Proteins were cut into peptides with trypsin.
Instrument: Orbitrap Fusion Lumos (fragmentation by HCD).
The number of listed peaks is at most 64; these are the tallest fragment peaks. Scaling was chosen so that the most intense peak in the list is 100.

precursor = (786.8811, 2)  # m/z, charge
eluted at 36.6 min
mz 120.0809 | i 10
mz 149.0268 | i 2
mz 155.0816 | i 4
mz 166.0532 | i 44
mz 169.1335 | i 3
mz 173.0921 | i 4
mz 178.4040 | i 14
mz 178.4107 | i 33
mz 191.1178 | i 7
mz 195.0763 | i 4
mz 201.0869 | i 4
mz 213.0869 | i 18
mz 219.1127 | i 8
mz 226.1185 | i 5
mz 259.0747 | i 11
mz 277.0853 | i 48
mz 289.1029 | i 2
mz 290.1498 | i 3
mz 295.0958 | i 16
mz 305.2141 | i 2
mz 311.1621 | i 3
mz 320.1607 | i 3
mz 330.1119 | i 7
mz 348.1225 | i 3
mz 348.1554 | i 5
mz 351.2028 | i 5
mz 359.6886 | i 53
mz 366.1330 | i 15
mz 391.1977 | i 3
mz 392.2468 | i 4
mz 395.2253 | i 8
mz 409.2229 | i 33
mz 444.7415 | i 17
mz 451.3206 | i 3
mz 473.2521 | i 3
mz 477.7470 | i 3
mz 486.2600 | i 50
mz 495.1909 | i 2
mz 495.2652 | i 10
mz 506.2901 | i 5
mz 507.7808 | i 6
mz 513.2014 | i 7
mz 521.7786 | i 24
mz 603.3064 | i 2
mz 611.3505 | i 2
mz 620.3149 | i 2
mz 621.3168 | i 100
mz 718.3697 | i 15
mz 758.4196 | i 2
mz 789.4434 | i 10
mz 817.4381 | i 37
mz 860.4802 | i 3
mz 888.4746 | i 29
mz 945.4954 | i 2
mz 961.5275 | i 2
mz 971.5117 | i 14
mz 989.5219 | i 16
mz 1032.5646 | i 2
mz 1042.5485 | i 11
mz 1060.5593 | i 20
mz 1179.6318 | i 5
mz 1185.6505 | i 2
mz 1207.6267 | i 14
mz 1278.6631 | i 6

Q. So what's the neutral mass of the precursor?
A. Applying (m/z − 1.00728) × 2 yields 1571.748 Da.

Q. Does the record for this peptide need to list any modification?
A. Yes. On the peptide: a TMTpro tag on the N-terminus and oxidation on M12.

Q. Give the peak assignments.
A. 120.0809: imm F | 155.0816: internal AT-H2O | 166.0532: y1 | 173.0921: internal AT | 191.1178: internal AF-CO | 201.0869: internal AE | 213.0869: internal DP | 219.1127: internal AF | 277.0853: y2-H2O | 290.1498: internal AFA | 295.0958: y2 | 305.2141: whole tag | 320.1607: internal TAF | 348.1225: y3-H2O | 348.1554: internal FAE | 366.1330: y3 | 391.1977: internal ATAF | 392.2468: b1 | 495.1909: y4-H2O | 506.2901: b2 | 513.2014: y4 | 603.3064: b3-H2O | 621.3168: b3 | 718.3697: b4 | 789.4434: a5 | 817.4381: b5 | 860.4802: a6 | 888.4746: b6 | 961.5275: a7 | 971.5117: b7-H2O | 989.5219: b7 | 1032.5646: a8 | 1042.5485: b8-H2O | 1060.5593: b8 | 1179.6318: a9 | 1207.6267: b9 | 1278.6631: b10

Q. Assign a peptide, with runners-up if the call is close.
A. (tmtpro)-SNDPVATAFAEM(ox) - confident, 99%

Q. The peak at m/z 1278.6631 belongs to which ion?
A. m/z 1278.6631 represents b10, namely the first 10 residues (SNDPVATAFA), charge 1+.

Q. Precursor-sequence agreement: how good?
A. Theoretical m/z 786.8804; mass error +0.9 ppm.